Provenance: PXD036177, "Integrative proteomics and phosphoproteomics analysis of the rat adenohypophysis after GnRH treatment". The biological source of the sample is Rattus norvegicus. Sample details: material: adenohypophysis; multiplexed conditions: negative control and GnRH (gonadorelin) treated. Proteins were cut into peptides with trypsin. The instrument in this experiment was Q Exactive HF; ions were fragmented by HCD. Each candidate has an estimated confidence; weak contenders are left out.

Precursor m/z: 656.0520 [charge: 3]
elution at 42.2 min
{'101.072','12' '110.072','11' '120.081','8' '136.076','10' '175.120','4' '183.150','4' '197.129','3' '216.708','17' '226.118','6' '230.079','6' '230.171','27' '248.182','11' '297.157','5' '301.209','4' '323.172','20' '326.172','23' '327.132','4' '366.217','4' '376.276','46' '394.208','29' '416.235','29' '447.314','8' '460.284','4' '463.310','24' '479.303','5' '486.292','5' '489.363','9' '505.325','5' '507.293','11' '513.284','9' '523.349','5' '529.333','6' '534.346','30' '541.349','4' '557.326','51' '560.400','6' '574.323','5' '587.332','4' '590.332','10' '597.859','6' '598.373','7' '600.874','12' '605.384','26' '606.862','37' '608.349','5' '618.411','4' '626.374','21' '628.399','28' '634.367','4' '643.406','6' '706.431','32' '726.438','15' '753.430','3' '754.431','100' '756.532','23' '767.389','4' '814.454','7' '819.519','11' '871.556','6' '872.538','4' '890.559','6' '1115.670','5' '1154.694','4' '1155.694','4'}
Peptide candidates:
- (tmt)-ADPLQPPQALTAASK(tmt)	firm
Molecular formula: C82[13C]8H150N20[15N]2O26
Calculated monoisotopic mass: 1965.1301 Da
Precursor mass error: +2.1 ppm
Share of listed intensity explained: 62%
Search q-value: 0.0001
Protein: Laminin subunit alpha-5 (Lama5, F1MAN8)
Protein positions: 3011-3025
Organism: Rattus norvegicus
Marked peaks: b5 754.431, y1 376.276, y10(2+) 606.862, y5 706.431, y3 534.346, internal PPQA 394.208, b2 416.235, intact tag 230.171, y4 605.384, y2 463.310, internal DPL 326.172, b4 626.374, internal QPP 323.172, a5 726.438, imm Q 101.072, y6 819.519, internal PPQAL 507.293, b3 513.284, y10-18(2+) 597.859, internal QP 226.118, y7 890.559, internal PQA 297.157, y9 1115.670, b1 301.209, y7-18 872.538